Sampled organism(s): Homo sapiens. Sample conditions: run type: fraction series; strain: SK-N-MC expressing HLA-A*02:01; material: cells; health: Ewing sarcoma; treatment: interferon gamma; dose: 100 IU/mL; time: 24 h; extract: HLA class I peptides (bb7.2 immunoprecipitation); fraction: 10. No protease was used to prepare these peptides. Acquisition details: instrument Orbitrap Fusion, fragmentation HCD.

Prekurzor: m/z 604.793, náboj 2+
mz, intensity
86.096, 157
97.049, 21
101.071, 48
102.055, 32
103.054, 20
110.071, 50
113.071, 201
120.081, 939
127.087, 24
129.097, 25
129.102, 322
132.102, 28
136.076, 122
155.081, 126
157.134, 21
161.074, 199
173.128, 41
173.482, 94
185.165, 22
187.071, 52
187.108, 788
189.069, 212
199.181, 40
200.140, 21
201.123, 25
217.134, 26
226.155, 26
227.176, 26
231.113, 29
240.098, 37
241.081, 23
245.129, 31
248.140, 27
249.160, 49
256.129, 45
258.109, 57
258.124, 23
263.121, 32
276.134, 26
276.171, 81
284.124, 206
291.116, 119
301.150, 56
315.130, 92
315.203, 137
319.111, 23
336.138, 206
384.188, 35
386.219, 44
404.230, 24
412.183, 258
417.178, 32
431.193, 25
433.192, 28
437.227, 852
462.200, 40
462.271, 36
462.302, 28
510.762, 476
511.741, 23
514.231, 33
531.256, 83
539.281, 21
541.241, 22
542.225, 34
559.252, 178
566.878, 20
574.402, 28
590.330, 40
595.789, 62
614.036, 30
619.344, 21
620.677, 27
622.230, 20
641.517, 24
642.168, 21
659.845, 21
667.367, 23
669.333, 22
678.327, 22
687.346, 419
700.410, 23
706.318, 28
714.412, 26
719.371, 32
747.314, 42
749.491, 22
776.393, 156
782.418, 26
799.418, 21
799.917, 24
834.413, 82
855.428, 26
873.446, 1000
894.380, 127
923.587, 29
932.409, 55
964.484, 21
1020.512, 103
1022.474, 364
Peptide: GMFPGEQFKPA
Assignment confidence: high, 99%
Runners-up: none
Mods: none
Theoretical neutral mass: 1207.5696 Da
Matched intensity: 75%
From protein: 1-acyl-sn-glycerol-3-phosphate acyltransferase gamma (AGPAT3, Q9NRZ7)
Protein's organism: Homo sapiens
Measured neutral mass: 1207.571 Da
Annotation: imm(Q) 101.071 | imm(E) 102.055 | imm(F) 120.081 | internal PG-CO 127.087 | internal PG 155.081 | a2 161.074 | internal GE 187.071 | y2 187.108 | b2 189.069 | internal FP-CO 217.134 | internal KP 226.155 | internal EQ-H2O 240.098 | internal FP 245.129 | internal QF-CO 248.140 | internal EQ 258.109 | internal QF 276.134 | internal FK 276.171 | internal PGE 284.124 | internal GEQ 315.130 | y3 315.203 | b3 336.138 | internal QFK 404.230 | internal PGEQ 412.183 | internal FPGE 431.193 | b4 433.192 | y8++ 437.227 | internal GEQF 462.200 | y4 462.271 | y9++ 510.762 | b9++ 511.741 | internal PGEQF 559.252 | y5 590.330 | p-H2O++ 595.789 | internal PGEQFK 687.346 | y6 719.371 | b7 747.314 | y7 776.393 | y8-H2O 855.428 | y8 873.446 | b8 894.380 | y9 1020.512 | b9 1022.474